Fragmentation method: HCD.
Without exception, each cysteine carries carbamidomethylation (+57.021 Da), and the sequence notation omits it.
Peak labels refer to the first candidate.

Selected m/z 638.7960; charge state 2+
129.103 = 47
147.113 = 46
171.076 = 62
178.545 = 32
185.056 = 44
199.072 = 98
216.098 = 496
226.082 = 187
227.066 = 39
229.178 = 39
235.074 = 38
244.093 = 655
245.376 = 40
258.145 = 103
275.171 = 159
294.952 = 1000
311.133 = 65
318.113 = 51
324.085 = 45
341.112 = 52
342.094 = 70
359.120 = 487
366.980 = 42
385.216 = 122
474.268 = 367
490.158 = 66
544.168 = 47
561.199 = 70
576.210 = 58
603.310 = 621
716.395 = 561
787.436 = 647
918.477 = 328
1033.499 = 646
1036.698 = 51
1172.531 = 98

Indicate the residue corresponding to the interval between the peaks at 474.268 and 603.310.
The gap is 129.042, which matches glutamate (E), residue mass 129.043.

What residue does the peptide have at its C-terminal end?
K (lysine).

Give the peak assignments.
147.113  y1
275.171  y2
474.268  y4
603.310  y5
716.395  y6
787.436  y7
918.477  y8
1033.499  y9
244.093  b2
359.120  b3
490.158  b4
561.199  b5
129.103  y1-H2O
258.145  y2-NH3
385.216  y7-H2O^2
226.082  b2-H2O
227.066  b2-NH3
341.112  b3-H2O
342.094  b3-NH3
544.168  b5-NH3
216.098  a2
318.113  int. DMA

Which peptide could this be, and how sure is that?
1) NEDMAIEAQQK | secure, 99%

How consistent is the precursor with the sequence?
The computed m/z is 638.7955; the error is therefore +0.7 ppm.

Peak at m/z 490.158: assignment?
m/z 490.158 = b4; the first 4 residues (NEDM), charge 1+.